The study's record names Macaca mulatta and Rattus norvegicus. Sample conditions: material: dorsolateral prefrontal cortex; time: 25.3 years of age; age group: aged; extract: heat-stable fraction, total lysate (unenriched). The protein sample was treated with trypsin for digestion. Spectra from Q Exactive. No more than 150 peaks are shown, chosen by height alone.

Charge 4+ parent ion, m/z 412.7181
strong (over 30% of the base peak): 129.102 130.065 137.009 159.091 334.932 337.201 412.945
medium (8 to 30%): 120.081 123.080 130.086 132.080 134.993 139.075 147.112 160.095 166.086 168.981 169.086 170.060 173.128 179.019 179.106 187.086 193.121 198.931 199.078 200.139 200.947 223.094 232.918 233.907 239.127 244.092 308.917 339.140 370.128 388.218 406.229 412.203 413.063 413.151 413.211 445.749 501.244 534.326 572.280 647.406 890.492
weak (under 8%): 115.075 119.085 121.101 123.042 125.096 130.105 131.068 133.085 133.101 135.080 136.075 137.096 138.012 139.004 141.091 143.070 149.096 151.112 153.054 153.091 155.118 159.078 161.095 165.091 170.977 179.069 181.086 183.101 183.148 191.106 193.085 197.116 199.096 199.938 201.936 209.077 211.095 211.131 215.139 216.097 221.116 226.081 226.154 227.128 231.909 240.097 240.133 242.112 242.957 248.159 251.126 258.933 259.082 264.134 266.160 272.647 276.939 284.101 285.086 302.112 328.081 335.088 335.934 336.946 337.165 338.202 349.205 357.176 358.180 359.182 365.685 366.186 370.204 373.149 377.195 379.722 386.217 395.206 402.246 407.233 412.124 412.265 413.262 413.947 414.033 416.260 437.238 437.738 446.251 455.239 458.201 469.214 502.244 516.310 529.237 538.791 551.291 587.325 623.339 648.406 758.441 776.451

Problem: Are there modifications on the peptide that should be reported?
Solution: None.

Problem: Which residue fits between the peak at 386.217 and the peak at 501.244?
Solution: The separation is 115.027, consistent with aspartate (D) at residue mass 115.027.

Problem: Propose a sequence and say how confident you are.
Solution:
1) AKWDAWNELKGTTK, 99%

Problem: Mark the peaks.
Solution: 129.102 y1-H2O, 130.086 y1-NH3, 130.105 y1-H2O M+1, 147.112 y1, 159.091 imm(W), 160.095 imm(W) M+1, 200.139 b2, 248.159 y2, 251.126 b4++, 349.205 y3, 357.176 internal-NEL, 358.180 internal-NEL M+1, 373.149 internal-WDA, 379.722 y7-H2O++, 386.217 b3, 388.218 y4-H2O, 406.229 y4, 407.233 y4 M+1, 437.238 y8-NH3++, 437.738 y8-NH3++ M+1, 445.749 y8++, 446.251 y8++ M+1, 501.244 b4, 502.244 b4 M+1, 516.310 y5-H2O, 534.326 y5, 538.791 y9++, 572.280 b5, 647.406 y6, 648.406 y6 M+1, 758.441 y7-H2O, 776.451 y7, 890.492 y8

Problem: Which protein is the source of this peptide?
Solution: Acyl-CoA-binding protein (DBI, A0A1D5QGH2, Macaca mulatta), residues 114 to 127; the same sequence is also encoded elsewhere (other genes: 1).

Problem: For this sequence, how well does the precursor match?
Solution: The deviation from the calculated m/z of 412.7177 is +1.0 ppm.

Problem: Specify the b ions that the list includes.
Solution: b2, b3, b4 and b5.